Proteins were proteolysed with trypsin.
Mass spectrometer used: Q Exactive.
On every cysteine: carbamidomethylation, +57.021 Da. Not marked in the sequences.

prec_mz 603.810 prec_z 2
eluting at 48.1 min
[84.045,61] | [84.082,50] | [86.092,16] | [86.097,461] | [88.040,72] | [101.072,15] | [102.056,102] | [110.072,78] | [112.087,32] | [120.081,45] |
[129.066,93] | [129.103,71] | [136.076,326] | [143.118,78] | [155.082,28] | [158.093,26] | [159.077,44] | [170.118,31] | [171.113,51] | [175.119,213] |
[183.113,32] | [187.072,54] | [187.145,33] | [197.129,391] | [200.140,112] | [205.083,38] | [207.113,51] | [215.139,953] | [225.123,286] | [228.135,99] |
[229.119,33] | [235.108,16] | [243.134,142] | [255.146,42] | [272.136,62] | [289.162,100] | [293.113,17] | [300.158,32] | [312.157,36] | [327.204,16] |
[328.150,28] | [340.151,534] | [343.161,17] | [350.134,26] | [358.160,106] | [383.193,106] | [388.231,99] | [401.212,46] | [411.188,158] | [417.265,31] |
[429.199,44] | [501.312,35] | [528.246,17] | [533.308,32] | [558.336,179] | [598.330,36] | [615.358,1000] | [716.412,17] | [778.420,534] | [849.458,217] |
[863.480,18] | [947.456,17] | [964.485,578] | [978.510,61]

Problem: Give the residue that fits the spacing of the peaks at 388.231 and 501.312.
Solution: Difference 113.081, in line with leucine or isoleucine (L/I) (residue mass 113.084).

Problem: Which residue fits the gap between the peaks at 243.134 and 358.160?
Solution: The residue matching the gap of 115.026 is aspartate (D), residue mass 115.027.

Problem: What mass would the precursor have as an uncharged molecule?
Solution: Applying (m/z − 1.00728) × 2 yields 1205.605 Da.

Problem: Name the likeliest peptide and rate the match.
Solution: EIDAYGGLVNR
Certainty: very high

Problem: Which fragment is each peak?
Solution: 175.12 = y1, 289.16 = y2, 388.23 = y3, 501.31 = y4, 558.34 = y5, 615.36 = y6, 778.42 = y7, 849.46 = y8, 964.49 = y9, 243.13 = b2, 358.16 = b3, 429.20 = b4, 158.09 = y1-NH3, 272.14 = y2-NH3, 598.33 = y6-NH3, 947.46 = y9-NH3, 225.12 = b2-H2O, 340.15 = b3-H2O, 411.19 = b4-H2O, 102.06 = a1, 215.14 = a2, 143.12 = internal-GL-CO, 159.08 = internal-DA-CO, 171.11 = internal-GL, 187.07 = internal-DA, 207.11 = internal-AY-CO, 228.14 = internal-GGL, 229.12 = internal-ID, 235.11 = internal-AY, 300.16 = internal-IDA, 327.20 = internal-LVN, 350.13 = internal-DAY, 84.05 = imm E-H2O, 86.10 = imm L/I, 88.04 = imm D, 112.09 = imm R-NH3, 136.08 = imm Y

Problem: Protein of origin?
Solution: NADH-quinone oxidoreductase chain 13 (nqo13, P29925), residues 368 to 378; number of other genes with the same peptide: 1.

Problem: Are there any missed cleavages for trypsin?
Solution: No missed cleavages.

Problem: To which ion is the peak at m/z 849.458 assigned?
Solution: The signal at m/z 849.458 corresponds to y8, namely the last 8 residues (AYGGLVNR), charge 1+.